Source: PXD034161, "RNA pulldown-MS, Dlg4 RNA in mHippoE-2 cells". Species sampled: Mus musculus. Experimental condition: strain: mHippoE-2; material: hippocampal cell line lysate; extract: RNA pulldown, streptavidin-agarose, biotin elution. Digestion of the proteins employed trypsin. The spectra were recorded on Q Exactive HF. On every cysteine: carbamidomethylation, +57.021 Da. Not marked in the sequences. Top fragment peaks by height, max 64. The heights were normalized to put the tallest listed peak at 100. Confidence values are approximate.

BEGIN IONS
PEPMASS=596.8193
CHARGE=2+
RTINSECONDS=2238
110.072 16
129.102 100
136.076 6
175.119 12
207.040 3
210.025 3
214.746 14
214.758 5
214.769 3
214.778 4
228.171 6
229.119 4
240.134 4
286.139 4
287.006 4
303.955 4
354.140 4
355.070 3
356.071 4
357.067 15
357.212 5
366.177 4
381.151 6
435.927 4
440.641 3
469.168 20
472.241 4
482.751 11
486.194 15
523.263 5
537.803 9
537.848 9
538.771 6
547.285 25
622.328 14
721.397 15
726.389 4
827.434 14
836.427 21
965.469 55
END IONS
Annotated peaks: 175.119 = y1 +R, 523.263 = y4 +NYA, 622.328 = y5 +V, 721.397 = y6 +V, 836.427 = y7 +D, 965.469 = y8 +E, 547.285 = y9²⁺ +K, 228.171 = b2 +VK, 357.212 = b3 +E, 472.241 = b4 +D, 538.771 = y9-NH3²⁺, 136.076 = immonium Y
Candidates:
#1 VKEDVVNYAR - almost certain
Mods: none | Chemical formula: C52H85N15O17 | Intensity explained: 37% | Bond coverage: 7 of 9 | Protein's organism: Mus musculus | Neutral mass: 1191.624 Da | Order not fixed by the main ion series: N7-A9